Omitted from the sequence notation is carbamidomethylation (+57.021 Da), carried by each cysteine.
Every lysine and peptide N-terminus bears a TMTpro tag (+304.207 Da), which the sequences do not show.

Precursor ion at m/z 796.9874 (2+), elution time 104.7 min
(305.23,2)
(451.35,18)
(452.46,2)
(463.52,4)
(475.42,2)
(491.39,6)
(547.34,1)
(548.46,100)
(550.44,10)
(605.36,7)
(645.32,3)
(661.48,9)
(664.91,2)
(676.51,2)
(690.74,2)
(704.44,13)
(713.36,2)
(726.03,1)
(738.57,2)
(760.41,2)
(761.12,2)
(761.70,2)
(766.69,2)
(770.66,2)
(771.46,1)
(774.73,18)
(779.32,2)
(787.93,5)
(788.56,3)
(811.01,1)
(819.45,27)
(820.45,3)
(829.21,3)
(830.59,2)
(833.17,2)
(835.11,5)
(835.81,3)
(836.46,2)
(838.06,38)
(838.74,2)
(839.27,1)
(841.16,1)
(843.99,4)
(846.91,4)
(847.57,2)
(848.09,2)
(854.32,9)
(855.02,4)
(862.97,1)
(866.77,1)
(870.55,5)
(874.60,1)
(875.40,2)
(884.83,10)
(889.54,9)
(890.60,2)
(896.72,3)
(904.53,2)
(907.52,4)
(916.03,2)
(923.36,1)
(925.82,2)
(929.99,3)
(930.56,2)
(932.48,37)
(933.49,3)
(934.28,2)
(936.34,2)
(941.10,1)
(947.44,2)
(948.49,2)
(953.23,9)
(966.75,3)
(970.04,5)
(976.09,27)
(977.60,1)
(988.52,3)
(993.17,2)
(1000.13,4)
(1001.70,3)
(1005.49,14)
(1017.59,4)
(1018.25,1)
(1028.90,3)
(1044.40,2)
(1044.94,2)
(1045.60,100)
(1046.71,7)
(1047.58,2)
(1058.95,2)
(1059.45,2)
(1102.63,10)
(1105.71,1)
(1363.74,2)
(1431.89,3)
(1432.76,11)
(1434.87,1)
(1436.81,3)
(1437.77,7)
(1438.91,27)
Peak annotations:
451.35,y1 +K
548.46,y2 +P
661.48,y3 +I
774.73,y4 +L
889.54,y5 +D
1102.63,y7 +NV
491.39,b1 +W
605.36,b2 +N
704.44,b3 +V
819.45,b4 +D
932.48,b5 +L
1045.60,b6 +I
1017.59,a6
452.46,y1 isotope
820.45,b4 isotope
890.60,y5 isotope
933.49,b5 isotope
1046.71,b6 isotope
Possible sequences:
#1 WNVDLIPK (very strong)
PTMs: only the fixed ones
Chemical formula: C63[13C]14H123N13[15N]4O18
Stretches of unproven order: none

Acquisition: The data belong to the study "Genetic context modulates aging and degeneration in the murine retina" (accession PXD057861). This sample is of Mus musculus origin. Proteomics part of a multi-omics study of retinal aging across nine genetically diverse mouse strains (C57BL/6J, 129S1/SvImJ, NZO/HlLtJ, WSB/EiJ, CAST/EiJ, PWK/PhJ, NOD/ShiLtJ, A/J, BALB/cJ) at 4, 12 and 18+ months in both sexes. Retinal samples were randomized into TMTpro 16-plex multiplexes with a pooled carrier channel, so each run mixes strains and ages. The sample: material: retina; mixed conditions: nine mouse strains at 4, 12 and 18 months, both sexes, plus pooled carrier channel. Digestion was done with trypsin. Fragmentation by CID; spectra measured on Orbitrap Eclipse. Fragment masses are of low resolution, good to about 0.5 m/z.